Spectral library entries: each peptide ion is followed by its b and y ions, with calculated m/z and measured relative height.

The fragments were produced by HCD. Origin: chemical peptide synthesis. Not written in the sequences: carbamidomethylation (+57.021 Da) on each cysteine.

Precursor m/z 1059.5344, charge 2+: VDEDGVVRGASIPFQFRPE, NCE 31
245.113 12 y2
516.194 3 b5
615.262 3 b6
830.452 100 y15²⁺
870.432 6 b8
887.965 12 y16²⁺
920.462 15 y7
937.481 18 b17²⁺
952.487 62 y17²⁺
1120.579 3 y9
1198.606 9 b12
1248.637 9 y11

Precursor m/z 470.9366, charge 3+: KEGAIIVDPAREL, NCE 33
132.102 4 y1
258.145 5 b2
293.171 52 y5²⁺
315.166 1 b3
350.685 4 y6²⁺
386.203 6 b4
400.219 2 y7²⁺
417.246 4 y3
488.283 16 y4
499.287 48 b5
577.332 1 y11²⁺
585.336 100 y5
612.372 43 b6
700.362 18 y6
711.440 3 b7
799.431 6 y7
826.467 2 b8

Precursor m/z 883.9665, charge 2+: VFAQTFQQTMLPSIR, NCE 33
175.119 16 y1
247.144 37 b2
288.203 5 y2
318.181 11 b3
375.235 3 y3
446.240 4 b4
472.288 100 y4
547.287 4 b5
585.372 24 y5
694.356 3 b6
716.412 17 y6
817.460 27 y7
822.414 2 b7
945.519 29 y8
950.473 2 b8
1073.577 31 y9
1220.646 30 y10
1321.693 29 y11
1449.752 7 y12
1520.789 7 y13

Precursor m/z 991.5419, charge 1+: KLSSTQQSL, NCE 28
329.218 10 b3
347.193 15 y3
416.250 10 b4
475.251 13 y4
517.298 31 b5
576.299 15 y5
645.357 70 b6
663.331 10 y6
750.363 22 y7
773.415 100 b7
860.447 76 b8
863.447 22 y8

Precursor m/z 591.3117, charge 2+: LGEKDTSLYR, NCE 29
171.113 18 b2
175.119 24 y1
300.155 12 b3
338.182 6 y2
428.250 3 b4
441.738 43 y7²⁺
451.266 6 y3
506.259 23 y8²⁺
534.770 99 y9²⁺
538.298 17 y4
543.277 16 b5
639.346 51 y5
644.325 2 b6
754.373 100 y6
844.441 6 b8
882.468 39 y7
1007.504 5 b9
1011.511 13 y8
1068.532 18 y9

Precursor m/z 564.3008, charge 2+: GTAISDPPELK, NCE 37
147.113 2 y1
159.076 3 b2
230.114 4 b3
260.197 5 y2
389.239 1 y3
486.292 12 y4
583.345 100 y5
698.372 2 y6
785.404 7 y7
898.488 2 y8

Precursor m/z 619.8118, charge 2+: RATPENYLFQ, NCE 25
147.076 72 y1
294.145 100 y2
329.193 9 b3
335.169 2 b6²⁺
407.229 6 y3
416.701 25 b7²⁺
473.243 17 b8²⁺
546.777 6 b9²⁺
555.289 4 b5
570.292 2 y4
669.331 16 b6
832.395 39 b7
910.430 4 y7
945.479 96 b8
1092.547 54 b9

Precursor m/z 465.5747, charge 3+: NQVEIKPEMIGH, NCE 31
156.077 79 y1
213.098 49 y2
229.115 29 y4²⁺
243.109 46 b2
326.182 20 y3
342.163 32 y6²⁺
406.210 42 y7²⁺
457.223 19 y4
462.752 18 y8²⁺
471.220 12 b4
527.273 35 y9²⁺
576.808 42 y10²⁺
586.265 7 y5
683.318 100 y6
811.413 14 y7
924.497 6 y8
1053.540 2 y9

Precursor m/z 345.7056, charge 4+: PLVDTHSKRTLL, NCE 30
132.102 79 y1
211.144 100 b2
245.186 3 y2
285.512 10 y7³⁺
310.213 22 b3
319.194 20 y8³⁺
332.177 3 b6²⁺
345.530 5 b9³⁺
359.235 20 y6²⁺
379.212 8 b10³⁺
416.907 8 b11³⁺
425.239 69 b4
427.764 88 y7²⁺
439.740 3 b8²⁺
478.288 62 y8²⁺
502.335 12 y4
517.791 6 b9²⁺
535.801 85 y9²⁺
585.336 77 y10²⁺
630.430 20 y5
717.462 76 y6
854.521 12 y7
955.568 3 y8

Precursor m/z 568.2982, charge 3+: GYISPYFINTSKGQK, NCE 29
147.113 3 y1
221.092 31 b2
332.193 6 y3
334.176 11 b3
421.208 7 b4
438.251 3 y8²⁺
460.288 2 y4
511.785 8 y9²⁺
547.320 5 y5
593.317 16 y10²⁺
641.843 100 y11²⁺
648.367 7 y6
685.359 92 y12²⁺
686.351 18 b12²⁺
741.901 20 y13²⁺
762.410 28 y7
875.495 22 y8
1022.563 25 y9
1185.626 9 y10
1282.679 3 y11

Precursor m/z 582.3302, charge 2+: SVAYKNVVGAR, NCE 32
175.119 23 y1
187.108 55 b2
246.156 2 y2
258.145 65 b3
303.178 18 y3
372.230 25 y7²⁺
402.246 24 y4
421.208 5 b4
453.761 29 y8²⁺
489.280 82 y9²⁺
501.314 21 y5
538.814 13 y10²⁺
549.303 2 b5
615.357 100 y6
663.346 4 b6
743.452 68 y7
762.414 4 b7
906.516 42 y8
977.553 68 y9

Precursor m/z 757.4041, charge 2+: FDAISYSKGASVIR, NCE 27
175.119 15 y1
263.103 34 b2
288.203 4 y2
334.140 100 b3
387.271 2 y3
409.248 2 y8²⁺
447.224 12 b4
474.303 7 y4
490.780 7 y9²⁺
534.296 45 y10²⁺
545.341 7 y5
590.838 31 y11²⁺
602.362 52 y6
626.356 87 y12²⁺
683.870 23 y13²⁺
697.319 3 b6
730.457 25 y7
784.351 2 b7
817.489 54 y8
912.446 3 b8
969.468 2 b9
980.552 39 y9
1040.505 3 b10
1067.584 98 y10
1180.668 9 y11
1226.605 1 b12
1251.706 4 y12
1339.689 2 b13

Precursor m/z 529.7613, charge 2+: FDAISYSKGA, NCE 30
147.076 4 y2
263.103 100 b2
275.171 20 y3
334.140 93 b3
362.203 26 y4
447.224 4 b4
525.267 19 y5
534.256 2 b5
612.299 94 y6
725.383 25 y7
796.420 35 y8
911.447 16 y9
912.446 7 b8